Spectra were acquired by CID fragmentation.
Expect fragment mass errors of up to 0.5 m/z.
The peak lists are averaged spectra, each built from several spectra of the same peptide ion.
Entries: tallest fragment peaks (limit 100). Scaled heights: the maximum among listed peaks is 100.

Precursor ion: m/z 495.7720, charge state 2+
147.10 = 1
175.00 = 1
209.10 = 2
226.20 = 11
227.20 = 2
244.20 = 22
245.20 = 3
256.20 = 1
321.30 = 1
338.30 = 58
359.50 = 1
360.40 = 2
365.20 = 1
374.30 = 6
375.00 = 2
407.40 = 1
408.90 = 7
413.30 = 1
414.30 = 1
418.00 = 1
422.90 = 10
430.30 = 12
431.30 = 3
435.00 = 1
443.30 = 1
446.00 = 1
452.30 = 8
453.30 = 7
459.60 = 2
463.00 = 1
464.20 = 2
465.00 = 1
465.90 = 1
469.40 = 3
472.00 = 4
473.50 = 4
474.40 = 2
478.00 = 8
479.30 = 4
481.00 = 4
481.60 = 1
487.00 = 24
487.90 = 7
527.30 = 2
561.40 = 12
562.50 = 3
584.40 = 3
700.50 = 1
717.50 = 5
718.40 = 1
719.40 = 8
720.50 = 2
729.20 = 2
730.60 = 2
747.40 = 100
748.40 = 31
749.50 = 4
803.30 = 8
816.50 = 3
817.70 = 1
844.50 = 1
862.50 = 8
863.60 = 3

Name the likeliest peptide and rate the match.
SSVRPGYPK
Est. probability: 99%

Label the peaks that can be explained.
b7 747.40, b7+i 748.40, p-H2O²⁺ 487.00, y2 244.20, b4 430.30, y5 561.40, y2-H2O 226.20, b8²⁺ 422.90, y8²⁺ 452.30, a7 719.40, y7²⁺ 408.90, y6 717.50, b6 584.40, y5+i 562.50, b4+i 431.30, y6+i 718.40

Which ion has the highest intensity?
Peak m/z 747.40 -> b7: the first 7 residues (SSVRPGY), charge 1+.

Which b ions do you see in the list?
b4, b6, b7 and b8.

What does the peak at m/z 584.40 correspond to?
Peak at m/z 584.40, assigned b6: the first 6 residues (SSVRPG), charge 1+.